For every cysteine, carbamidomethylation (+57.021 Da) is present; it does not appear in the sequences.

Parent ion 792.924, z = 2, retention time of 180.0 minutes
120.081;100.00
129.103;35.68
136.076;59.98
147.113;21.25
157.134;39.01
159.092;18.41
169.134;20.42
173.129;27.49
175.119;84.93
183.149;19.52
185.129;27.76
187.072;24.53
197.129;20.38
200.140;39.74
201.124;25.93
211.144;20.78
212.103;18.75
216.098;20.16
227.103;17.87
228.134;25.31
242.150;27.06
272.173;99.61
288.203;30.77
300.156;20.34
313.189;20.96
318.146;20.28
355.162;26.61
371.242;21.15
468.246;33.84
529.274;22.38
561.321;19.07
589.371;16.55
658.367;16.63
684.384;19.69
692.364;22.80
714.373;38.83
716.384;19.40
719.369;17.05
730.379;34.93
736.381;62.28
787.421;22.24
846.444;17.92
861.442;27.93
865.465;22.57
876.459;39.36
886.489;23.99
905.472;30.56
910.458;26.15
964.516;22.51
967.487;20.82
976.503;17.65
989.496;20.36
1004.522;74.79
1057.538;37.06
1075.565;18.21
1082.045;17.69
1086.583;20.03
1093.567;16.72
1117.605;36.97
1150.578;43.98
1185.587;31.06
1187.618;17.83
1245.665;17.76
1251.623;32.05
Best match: LPEQIQSEVSWLR (prob. 99%)
Modified residues: none | Molecular formula: C71H113N19O22 | Calculated monoisotopic mass: 1583.8308 Da | Intensity explained: 27% | Measured neutral mass: 1583.833 Da
Fragment annotation: 175.119 [y1]; 288.203 [y2]; 561.321 [y4]; 876.459 [y7]; 1004.522 [y8]; 1117.605 [y9]; 1245.665 [y10]; 736.381 [y12²⁺]; 211.144 [b2]; 468.246 [b4]; 692.364 [b6-NH3]; 1093.567 [b10-H2O]; 183.149 [a2]; 355.162 [internal PEQ]; 159.092 [imm. W]
Probable second peptide in the scan: TSFTGEDM(ox)LTTVLR, charge 2, m/z 793.89; its peaks: 589.371 [y5]; 964.516 [y8]; 1150.578 [y10]; 1251.623 [y11]

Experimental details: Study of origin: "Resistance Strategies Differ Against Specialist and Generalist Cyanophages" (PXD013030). Experimental condition: organism: Synechococcus; treatment: cyanophage infection. The sample was digested using trypsin. Which instrument and fragmentation? Q Exactive and HCD.